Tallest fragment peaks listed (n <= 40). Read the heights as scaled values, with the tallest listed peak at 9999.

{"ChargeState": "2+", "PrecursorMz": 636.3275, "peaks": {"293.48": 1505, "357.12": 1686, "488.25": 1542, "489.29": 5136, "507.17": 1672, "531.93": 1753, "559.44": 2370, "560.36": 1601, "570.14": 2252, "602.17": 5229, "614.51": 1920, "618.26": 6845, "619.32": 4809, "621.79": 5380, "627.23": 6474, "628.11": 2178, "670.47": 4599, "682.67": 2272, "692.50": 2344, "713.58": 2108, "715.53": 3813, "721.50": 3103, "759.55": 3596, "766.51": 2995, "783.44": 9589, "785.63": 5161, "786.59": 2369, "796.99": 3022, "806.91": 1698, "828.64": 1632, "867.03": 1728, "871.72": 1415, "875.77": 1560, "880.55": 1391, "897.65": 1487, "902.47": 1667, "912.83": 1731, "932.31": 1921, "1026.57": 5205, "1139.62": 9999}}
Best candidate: EAIENLINELN (high, 99%)
Mods: none; Chemical formula: C54H90N14O21; Calculated monoisotopic mass: 1270.6405 Da; Mass error: -0.0 ppm; Matched intensity: 43%; Source protein: Uncharacterized protein (NWMN_0575, A0A0H3K6J3); Organism: Staphylococcus aureus
Peak annotations: y4+ at 489.29; y5+ at 602.17; parent-H2O++ at 627.23; b6+ at 670.47; y6+ at 715.53; b7-NH3+ at 766.51; b7+ at 783.44; b8-NH3+ at 880.55; b8+ at 897.65; b9+ at 1026.57; b10+ at 1139.62

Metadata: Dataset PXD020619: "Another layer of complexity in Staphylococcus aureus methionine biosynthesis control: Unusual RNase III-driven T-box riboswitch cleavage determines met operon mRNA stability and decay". Origin (species): Staphylococcus aureus subsp. aureus str. Newman. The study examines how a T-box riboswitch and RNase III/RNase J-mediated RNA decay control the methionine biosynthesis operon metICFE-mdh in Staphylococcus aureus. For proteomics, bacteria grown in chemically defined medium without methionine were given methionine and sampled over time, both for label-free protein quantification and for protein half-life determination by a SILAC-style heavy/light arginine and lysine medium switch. The sample: strain: Newman; material: cells; medium: chemically defined medium without methionine; treatment: methionine addition after methionine deprivation; dose: 10 mM methionine. Enzyme: trypsin. Fragment masses are of low resolution, good to about 0.5 m/z.